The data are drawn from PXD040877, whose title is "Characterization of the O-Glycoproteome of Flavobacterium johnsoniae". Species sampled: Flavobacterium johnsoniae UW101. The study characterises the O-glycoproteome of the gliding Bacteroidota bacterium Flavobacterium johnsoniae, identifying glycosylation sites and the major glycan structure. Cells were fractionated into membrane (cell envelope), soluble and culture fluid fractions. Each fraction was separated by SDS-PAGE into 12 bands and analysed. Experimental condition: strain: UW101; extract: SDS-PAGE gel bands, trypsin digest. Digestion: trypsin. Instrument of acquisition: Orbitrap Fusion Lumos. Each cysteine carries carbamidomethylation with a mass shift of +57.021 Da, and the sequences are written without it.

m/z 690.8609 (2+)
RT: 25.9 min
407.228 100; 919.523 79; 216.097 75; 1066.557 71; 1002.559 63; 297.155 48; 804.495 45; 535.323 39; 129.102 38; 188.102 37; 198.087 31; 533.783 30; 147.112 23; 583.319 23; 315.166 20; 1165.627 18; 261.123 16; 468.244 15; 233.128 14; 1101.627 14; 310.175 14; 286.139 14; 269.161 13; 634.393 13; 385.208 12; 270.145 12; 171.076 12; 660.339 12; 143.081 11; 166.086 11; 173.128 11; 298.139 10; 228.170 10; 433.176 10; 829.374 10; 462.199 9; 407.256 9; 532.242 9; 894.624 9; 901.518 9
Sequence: NTVM[+15.9949]N[+0.9840]GLVKPYK
Conf.: 99%
Mods: oxidation on M4 and deamidation on N5
Molecular formula: C61H101N15O19S
Precursor error: -3.4 ppm
Share of listed intensity explained: 87%
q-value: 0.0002
Source protein: Metallophosphoesterase (Fjoh_3473, A5FE85)
Position in protein: 148-159
Species: Flavobacterium johnsoniae
Precursor neutral mass: 1379.707 Da
Order not fixed by the main ion series: N1-T2, G6-L7
Assigned peaks:
y1-H2O 129.102
y1 147.112
a2 188.102
b2-H2O 198.087
b2 216.097
internal VK 228.170
internal PY-CO 233.128
internal PY 261.123
internal N[+0.9840]GL 286.139
b3-H2O 297.155
b3-NH3 298.139
y2 310.175
b3 315.166
internal N[+0.9840]GLV 385.208
y3 407.228
internal M[+15.9949]N[+0.9840]GL 433.176
b4 462.199
y9²⁺ 533.783
y4 535.323
y10²⁺ 583.319
y5 634.393
y7 804.495
b8-NH3 829.374
y8 919.523
y9-CH4SO 1002.559
y9 1066.557
y10-CH4SO 1101.627
y10 1165.627